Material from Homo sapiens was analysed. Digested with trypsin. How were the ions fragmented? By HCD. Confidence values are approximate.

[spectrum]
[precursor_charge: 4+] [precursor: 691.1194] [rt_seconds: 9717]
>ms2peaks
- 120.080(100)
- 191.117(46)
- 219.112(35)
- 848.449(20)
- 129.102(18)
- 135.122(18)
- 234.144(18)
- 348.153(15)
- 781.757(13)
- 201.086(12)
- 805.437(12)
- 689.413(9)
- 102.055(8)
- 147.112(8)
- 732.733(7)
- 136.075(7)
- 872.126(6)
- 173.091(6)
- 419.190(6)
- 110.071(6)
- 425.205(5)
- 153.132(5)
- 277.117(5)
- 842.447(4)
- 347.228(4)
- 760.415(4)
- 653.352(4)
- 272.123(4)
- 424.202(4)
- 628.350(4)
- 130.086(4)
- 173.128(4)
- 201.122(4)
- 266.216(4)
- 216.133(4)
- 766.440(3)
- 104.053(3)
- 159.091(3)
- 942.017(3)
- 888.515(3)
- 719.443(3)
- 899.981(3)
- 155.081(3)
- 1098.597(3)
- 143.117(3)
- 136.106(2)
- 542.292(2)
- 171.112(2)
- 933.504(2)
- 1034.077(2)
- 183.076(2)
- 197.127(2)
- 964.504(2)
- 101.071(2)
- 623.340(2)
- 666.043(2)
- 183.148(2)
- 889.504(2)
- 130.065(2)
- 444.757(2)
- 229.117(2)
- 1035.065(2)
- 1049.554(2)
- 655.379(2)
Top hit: FAEAFEAIPRALAENSGVKANEVISK (secure, 99%)
Modified residues: none
Formula: C123H197N33O39
Theoretical neutral mass: 2760.4446 Da
Protein match: T-complex protein 1 subunit theta (CCT8, P50990)
Species: Homo sapiens
Precursor neutral mass: 2760.448 Da
Order not fixed by the main ion series: P9-E14, N15-V18, A20-V23
Annotated peaks:
- immonium E, 102.055
- immonium F, 120.080
- y1-18, 129.102
- y1-17, 130.086
- y1, 147.112
- AE-28 internal, 173.091
- IS-28 internal, 173.128
- AE-18 internal, 183.076
- a2, 191.117
- AE internal, 201.086
- IS internal, 201.122
- y2-18, 216.133
- b2, 219.112
- EV internal, 229.117
- y2, 234.144
- AEA internal, 272.123
- FE internal, 277.117
- y3, 347.228
- b3, 348.153
- b4, 419.190
- y8(2+), 444.757
- y12(2+), 623.340
- y18(3+), 628.350
- y19(3+), 666.043
- y21(3+), 732.733
- y7, 760.415
- y22(3+), 781.757
- y23(3+), 805.437
- y24(3+), 848.449
- y25(3+), 872.126
- y8, 888.515
- y18-17(2+), 933.504
- y18(2+), 942.017
- y20(2+), 1034.077
- y21(2+), 1098.597